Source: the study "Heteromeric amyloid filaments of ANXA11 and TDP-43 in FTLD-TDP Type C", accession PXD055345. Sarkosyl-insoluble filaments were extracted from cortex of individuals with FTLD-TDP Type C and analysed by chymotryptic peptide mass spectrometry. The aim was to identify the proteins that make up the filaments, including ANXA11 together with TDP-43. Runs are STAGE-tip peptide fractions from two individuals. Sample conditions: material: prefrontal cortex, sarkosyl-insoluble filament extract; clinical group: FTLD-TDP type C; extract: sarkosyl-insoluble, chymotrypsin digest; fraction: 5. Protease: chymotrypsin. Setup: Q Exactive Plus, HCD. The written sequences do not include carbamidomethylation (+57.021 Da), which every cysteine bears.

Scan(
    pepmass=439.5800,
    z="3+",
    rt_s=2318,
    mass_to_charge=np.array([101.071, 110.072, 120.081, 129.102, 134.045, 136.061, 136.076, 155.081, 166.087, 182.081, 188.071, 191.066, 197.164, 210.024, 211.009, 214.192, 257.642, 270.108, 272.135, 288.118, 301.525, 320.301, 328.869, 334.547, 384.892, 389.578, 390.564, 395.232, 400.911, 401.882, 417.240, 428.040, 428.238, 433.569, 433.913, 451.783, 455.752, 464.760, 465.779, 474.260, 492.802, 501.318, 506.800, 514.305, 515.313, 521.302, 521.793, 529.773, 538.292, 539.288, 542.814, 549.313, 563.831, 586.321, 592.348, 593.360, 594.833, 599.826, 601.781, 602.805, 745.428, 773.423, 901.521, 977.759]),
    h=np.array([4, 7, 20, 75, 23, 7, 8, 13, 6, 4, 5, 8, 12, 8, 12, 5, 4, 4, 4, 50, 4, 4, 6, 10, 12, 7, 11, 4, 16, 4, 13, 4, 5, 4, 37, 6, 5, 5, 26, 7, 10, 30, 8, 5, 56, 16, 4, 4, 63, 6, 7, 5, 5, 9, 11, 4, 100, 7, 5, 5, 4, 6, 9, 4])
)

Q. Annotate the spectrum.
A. 134.05 = y1, 191.07 = y2, 288.12 = y3, 129.10 = b2(2+), 465.78 = b7(2+), 515.31 = b8(2+), 592.35 = b10(2+), 270.11 = y3-H2O, 506.80 = b8-NH3(2+), 155.08 = internal PG, 101.07 = immonium Q, 120.08 = immonium F

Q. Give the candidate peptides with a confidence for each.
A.
1. KKELRQFVPGD: almost certain, 99%

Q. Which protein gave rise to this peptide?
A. 2',3'-cyclic-nucleotide 3'-phosphodiesterase (CNP, P09543), residues 220 to 230.